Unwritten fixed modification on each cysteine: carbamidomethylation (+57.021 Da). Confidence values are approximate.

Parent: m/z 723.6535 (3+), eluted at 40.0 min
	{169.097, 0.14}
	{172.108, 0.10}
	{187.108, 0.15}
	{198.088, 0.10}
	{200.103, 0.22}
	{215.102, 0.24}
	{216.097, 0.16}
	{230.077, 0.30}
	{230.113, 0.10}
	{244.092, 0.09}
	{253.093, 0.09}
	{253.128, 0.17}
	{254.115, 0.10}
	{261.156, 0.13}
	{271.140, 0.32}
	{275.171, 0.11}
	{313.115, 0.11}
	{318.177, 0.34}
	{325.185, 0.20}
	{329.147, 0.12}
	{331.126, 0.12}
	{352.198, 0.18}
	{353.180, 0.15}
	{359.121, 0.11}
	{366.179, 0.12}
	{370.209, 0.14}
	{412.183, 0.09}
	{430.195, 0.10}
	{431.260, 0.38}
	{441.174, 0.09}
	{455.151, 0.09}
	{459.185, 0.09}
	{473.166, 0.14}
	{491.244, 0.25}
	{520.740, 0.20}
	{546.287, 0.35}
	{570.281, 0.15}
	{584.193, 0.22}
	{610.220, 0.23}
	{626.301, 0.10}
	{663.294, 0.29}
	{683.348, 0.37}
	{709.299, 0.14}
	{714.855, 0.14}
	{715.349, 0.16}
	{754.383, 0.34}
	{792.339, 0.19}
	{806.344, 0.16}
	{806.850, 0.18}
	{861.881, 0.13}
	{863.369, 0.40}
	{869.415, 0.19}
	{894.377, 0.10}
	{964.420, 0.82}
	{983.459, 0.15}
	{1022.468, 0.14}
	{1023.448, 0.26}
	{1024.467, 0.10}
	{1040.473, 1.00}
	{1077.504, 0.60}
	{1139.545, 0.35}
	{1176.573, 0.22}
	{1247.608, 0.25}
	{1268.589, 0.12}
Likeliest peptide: VDNTQNDNEVGNDAHDIGNK
P(correct): 99%
Next best: none found
Backbone bonds with an ion: 15 of 19
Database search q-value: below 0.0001
From protein: C-type lectin domain-containing protein (MEDL_35885, A0A8S3SVR4)
Residues: 434-453
Organism: Mytilus edulis
Peak identities: [(1040.473, "y10+"), (431.260, "y4+"), (683.348, "y6+"), (546.287, "y5+"), (1139.545, "y11+"), (754.383, "y7+"), (318.177, "y3+"), (271.140, "VGN internal"), (230.077, "DN internal"), (1023.448, "y10-NH3+"), (215.102, "b2+"), (520.740, "y10++"), (869.415, "y8+"), (806.850, "y15++ isotope"), (806.344, "y15++"), (216.097, "NT internal"), (983.459, "y9+"), (570.281, "y11++"), (187.108, "a2+"), (473.166, "NDNE internal"), (1022.468, "y10-H2O+"), (261.156, "y2+"), (861.881, "y16-NH3++"), (331.126, "DNT internal"), (329.147, "b3+"), (1268.589, "y12+"), (366.179, "HDI internal"), (313.115, "DNT-H2O internal"), (359.121, "DNE internal"), (230.113, "TQ internal"), (430.195, "b4+"), (198.088, "NT-H2O internal"), (459.185, "DNTQ internal"), (412.183, "b4-H2O+"), (253.093, "HD internal"), (244.092, "NE internal")]

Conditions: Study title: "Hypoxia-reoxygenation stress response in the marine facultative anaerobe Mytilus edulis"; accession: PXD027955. Material from Mytilus edulis was analysed. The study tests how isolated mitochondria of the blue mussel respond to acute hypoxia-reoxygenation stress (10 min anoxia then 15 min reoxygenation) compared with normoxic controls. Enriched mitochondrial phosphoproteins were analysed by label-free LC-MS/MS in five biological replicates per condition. Digestion of the proteins employed trypsin. Data acquired on Q Exactive.